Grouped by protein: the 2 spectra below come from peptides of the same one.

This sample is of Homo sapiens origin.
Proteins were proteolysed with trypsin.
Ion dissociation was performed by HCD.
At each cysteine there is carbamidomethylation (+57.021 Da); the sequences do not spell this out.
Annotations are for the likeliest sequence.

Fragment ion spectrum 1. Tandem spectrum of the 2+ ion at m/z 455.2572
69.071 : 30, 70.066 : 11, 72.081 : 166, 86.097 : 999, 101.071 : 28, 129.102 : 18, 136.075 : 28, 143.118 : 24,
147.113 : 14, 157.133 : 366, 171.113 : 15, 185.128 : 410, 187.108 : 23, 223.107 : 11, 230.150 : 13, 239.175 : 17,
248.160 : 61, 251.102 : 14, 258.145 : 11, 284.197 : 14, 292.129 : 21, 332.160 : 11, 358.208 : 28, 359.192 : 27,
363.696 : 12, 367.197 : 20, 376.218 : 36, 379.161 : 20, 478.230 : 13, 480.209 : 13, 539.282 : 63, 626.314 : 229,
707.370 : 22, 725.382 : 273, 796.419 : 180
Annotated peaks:
y1	147.113
y2	248.160
y3	376.218
y4	539.282
y5	626.314
y6	725.382
y7	796.419
b2	185.128
b3	284.197
y1-18	129.102
y2-18	230.150
y3-18	358.208
y3-17	359.192
y6-18	707.370
a2	157.133
internal AV-28	143.118
internal AV	171.113
internal VS	187.108
internal SY-28	223.107
internal SY	251.102
internal AVS	258.145
internal YQ	292.129
internal SYQ	379.161
internal VSYQ	478.230
internal SYQT	480.209
immonium V	72.081
immonium L/I	86.097
immonium Q	101.071
immonium Y	136.075
Best match: IAVSYQTK
Estimated confidence: 0.99
Competing matches: none

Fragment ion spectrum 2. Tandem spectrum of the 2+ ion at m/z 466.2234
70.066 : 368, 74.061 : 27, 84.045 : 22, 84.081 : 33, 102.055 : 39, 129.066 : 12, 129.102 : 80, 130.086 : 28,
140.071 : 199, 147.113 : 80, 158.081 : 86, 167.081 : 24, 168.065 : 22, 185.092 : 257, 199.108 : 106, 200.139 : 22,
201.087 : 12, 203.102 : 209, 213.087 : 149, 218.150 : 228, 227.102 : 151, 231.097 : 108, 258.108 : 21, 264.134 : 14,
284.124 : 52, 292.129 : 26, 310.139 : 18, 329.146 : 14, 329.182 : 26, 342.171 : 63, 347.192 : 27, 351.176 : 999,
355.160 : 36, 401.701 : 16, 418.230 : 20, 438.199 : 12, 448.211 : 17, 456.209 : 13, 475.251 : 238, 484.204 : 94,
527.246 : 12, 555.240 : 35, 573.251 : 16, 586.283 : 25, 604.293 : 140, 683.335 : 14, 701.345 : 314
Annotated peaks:
y1	147.113
y2	218.150
y3	347.192
y4	418.230
y5	475.251
y6	604.293
y7	701.345
y7^2+	351.176
y8^2+	401.701
b2	231.097
y1-18	129.102
y1-17	130.086
y2-18	200.139
y3-18	329.182
y6-18	586.283
y7-18	683.335
y7-18^2+	342.171
b2-18	213.087
b3-18	310.139
a1	102.055
a2	203.102
internal GA	129.066
internal TP	199.108
internal AE	201.087
internal PE	227.102
internal EGA	258.108
internal PEG	284.124
internal GAEA	329.146
internal PEGA	355.160
internal PEGAE	484.204
internal PEGAEA	555.240
immonium P	70.066
immonium T	74.061
immonium E-18	84.045
immonium K-17	84.081
Best match: ETPEGAEAK
Estimated confidence: 0.99
Competing matches: none

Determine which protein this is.
Tumor necrosis factor (TNF, P01375).

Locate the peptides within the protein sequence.
IAVSYQTK (159-166), ETPEGAEAK (180-188).

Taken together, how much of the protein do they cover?
The covered part amounts to 17 of 233 residues (7%).